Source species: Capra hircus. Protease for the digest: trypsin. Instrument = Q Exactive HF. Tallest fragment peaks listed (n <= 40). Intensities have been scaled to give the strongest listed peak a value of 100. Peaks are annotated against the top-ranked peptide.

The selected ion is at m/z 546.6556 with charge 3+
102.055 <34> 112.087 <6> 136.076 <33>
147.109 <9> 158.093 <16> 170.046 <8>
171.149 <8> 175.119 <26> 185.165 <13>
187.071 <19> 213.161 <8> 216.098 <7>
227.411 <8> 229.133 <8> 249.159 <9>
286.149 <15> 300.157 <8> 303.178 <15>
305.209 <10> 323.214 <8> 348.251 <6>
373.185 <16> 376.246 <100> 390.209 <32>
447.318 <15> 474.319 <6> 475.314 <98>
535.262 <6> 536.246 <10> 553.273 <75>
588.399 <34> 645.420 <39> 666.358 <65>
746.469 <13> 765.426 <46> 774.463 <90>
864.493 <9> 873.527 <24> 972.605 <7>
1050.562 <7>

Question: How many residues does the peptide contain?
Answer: Its length is 13 residues.

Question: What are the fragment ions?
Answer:
ion	m/z
y1 +R	175.12
y3 +GA	303.18
y4 +S	390.21
y5 +Y	553.27
y6 +L	666.36
y7 +V	765.43
y8 +V	864.49
y10 +GE	1050.56
b1 +(itraq8)-A	376.25
b2 +V	475.31
b3 +L	588.40
b4 +G	645.42
b5 +E	774.46
b6 +V	873.53
b7 +V	972.61
y1-NH3	158.09
y2-NH3	229.13
y3-NH3	286.15
y4-NH3	373.19
y5-H2O	535.26
y5-NH3	536.25
a1	348.25
a2	447.32
a5	746.47
int(VL-CO)	185.17
int(GE)	187.07
int(VL)	213.16
int(SGA)	216.10
int(LGE)	300.16
imm. E	102.06
imm. R-NH3	112.09
imm. Y	136.08

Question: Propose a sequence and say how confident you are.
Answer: (itraq8)-AVLGEVVLYSGAR 99%

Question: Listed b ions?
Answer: b1, b2, b3, b4, b5, b6 and b7.